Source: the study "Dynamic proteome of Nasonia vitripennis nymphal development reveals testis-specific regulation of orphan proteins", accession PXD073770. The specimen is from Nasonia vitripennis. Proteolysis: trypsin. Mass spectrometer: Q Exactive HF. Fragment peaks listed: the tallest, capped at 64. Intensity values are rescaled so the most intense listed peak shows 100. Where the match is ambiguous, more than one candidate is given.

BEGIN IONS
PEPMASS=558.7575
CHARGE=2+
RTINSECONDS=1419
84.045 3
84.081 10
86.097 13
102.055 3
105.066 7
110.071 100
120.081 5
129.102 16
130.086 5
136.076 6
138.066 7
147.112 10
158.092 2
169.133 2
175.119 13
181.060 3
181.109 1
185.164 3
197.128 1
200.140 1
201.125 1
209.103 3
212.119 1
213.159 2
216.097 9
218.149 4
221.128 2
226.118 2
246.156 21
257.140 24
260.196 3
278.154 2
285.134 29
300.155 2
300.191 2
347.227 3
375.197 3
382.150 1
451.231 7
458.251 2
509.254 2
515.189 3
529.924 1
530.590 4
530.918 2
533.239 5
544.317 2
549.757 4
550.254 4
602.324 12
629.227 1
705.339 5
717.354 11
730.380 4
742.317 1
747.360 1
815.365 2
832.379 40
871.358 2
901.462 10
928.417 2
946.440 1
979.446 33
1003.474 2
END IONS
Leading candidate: HFDDNIEAR (prob. 99%)
PTMs: none
Share of listed intensity explained: 67%
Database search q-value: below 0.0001
Source protein: Uncharacterized protein (100123820, A0A7M7G8W7)
Protein positions: 435-443
Protein's organism: Nasonia vitripennis
Neutral mass: 1115.500 Da
Order not shown by the fragments: none
Interpreted peaks:
110.071,imm H
832.379,y7+
979.446,y8+
285.134,b2+
257.140,a2+
246.156,y2+
86.097,imm L/I
175.119,y1+
602.324,y5+
717.354,y6+
120.081,imm F
550.254,precursor-H2O++ M+1
549.757,precursor-H2O++
515.189,b4+
102.055,imm E
375.197,y3+
84.045,imm E-H2O
158.092,y1-NH3+
871.358,b7+
742.317,b6+
382.150,b3-H2O+
629.227,b5+